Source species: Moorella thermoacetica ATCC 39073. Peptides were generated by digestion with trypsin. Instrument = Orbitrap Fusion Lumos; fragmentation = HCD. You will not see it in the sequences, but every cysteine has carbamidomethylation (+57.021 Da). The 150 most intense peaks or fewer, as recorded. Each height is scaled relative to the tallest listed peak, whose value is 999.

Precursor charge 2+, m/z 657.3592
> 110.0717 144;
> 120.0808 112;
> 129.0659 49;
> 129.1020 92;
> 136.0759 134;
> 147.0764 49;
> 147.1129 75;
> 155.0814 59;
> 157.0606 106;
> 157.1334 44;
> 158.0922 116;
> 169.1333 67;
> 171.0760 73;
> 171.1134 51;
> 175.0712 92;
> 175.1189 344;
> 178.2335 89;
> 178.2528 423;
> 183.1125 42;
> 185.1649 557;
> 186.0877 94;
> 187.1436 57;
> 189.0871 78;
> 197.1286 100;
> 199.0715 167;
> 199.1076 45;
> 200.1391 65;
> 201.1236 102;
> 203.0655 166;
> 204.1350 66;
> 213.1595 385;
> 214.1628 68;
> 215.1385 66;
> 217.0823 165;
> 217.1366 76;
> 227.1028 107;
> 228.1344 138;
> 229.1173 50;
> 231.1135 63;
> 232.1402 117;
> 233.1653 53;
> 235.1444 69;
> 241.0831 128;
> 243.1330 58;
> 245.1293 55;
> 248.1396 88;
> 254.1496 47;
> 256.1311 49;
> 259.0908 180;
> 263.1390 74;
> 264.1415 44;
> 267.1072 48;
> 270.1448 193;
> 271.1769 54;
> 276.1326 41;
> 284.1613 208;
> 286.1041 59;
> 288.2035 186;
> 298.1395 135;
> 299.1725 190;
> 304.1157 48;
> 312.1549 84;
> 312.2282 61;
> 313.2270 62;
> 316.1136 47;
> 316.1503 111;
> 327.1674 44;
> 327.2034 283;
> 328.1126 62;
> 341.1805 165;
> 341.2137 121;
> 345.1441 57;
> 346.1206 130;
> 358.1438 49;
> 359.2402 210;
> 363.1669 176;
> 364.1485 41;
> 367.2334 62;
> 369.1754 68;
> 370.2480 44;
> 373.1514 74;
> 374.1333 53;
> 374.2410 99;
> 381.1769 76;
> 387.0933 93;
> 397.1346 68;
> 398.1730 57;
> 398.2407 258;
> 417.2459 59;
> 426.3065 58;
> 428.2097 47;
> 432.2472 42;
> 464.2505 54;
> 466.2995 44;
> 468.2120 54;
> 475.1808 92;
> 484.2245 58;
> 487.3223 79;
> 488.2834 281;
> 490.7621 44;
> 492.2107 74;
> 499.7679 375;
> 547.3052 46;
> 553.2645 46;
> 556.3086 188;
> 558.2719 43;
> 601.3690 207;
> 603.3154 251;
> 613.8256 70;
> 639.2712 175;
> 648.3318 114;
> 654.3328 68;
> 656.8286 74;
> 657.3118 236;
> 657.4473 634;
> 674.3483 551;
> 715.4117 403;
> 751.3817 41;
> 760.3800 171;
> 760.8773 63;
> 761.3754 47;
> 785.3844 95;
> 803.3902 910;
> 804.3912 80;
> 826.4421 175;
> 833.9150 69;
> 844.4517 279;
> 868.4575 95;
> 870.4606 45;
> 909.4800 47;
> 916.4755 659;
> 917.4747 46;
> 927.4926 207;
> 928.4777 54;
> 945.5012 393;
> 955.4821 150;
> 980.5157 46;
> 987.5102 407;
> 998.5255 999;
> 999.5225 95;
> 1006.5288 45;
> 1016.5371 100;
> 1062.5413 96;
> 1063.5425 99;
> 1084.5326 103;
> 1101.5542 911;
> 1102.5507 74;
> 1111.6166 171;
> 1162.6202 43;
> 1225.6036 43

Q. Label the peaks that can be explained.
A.
175.1189	y1
288.2035	y2
417.2459	y3
603.3154	y5
674.3483	y6
803.3902	y7
916.4755	y8
987.5102	y9
1101.5542	y10
213.1595	b2
327.2034	b3
398.2407	b4
158.0922	y1-NH3
271.1769	y2-NH3
785.3844	y7-H2O
1084.5326	y10-NH3
185.1649	a2
370.2480	a4
299.1725	int. INA
316.1136	int. GEE
214.1628	b2 13C
804.3912	y7 13C
917.4747	y8 13C
1102.5507	y10 13C

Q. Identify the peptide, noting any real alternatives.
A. VINALEAGEELR
Confidence: 99%

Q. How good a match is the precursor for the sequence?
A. We calculate m/z 657.3566, so the error is +3.9 ppm.

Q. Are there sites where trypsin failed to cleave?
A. No site was missed.

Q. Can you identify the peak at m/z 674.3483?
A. The annotation at m/z 674.3483 is y6, which stands for the last 6 residues (AGEELR), charge 1+.

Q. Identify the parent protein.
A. DUF1385 domain-containing protein (Moth_2398, Q2RFV9), residues 185 to 196; it is shared, with other genes numbering 3.